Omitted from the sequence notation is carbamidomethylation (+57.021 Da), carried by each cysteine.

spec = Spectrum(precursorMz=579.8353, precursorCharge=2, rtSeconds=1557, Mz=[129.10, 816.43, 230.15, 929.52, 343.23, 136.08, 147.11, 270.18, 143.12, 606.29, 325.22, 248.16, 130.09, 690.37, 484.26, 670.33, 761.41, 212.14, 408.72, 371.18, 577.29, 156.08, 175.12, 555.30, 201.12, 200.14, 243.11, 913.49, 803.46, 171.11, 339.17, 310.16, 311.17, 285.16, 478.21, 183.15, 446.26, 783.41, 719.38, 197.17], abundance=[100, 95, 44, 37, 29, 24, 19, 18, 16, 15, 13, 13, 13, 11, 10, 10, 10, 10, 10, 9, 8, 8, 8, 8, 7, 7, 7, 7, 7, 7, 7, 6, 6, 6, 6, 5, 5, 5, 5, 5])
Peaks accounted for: 147.11 = y1 +K | 446.26 = y4 +LAD | 606.29 = y5 +C | 719.38 = y6 +I | 816.43 = y7 +P | 408.72 = y7(2+) | 929.52 = y8 +L | 230.15 = b2 +TK | 343.23 = b3 +L | 129.10 = y1-H2O | 130.09 = y1-NH3 | 212.14 = b2-H2O | 325.22 = b3-H2O | 371.18 = internal PIC | 484.26 = internal LPIC | 555.30 = internal PICLA | 670.33 = internal PICLAD
Suggested sequence: TKLPICLADK
Assignment confidence: 99%
Other contenders: n/a
Elemental formula: C51H91N13O15S
Theoretical neutral mass: 1157.6478 Da
Mass error: +7.1 ppm
Share of listed intensity explained: 68%
Cleavages seen: 6 of 9
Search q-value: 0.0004
Stretches of unproven order: T1-K2, L7-D9

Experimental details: Sample conditions: organism: Plasmodium falciparum; strain: NF54; extract: streptavidin pull-down of biotinylated proteins; method: nanoLC-MS/MS Orbitrap Exploris 480 DDA positive mode. The proteins underwent trypsin digestion. Acquired with HCD fragmentation.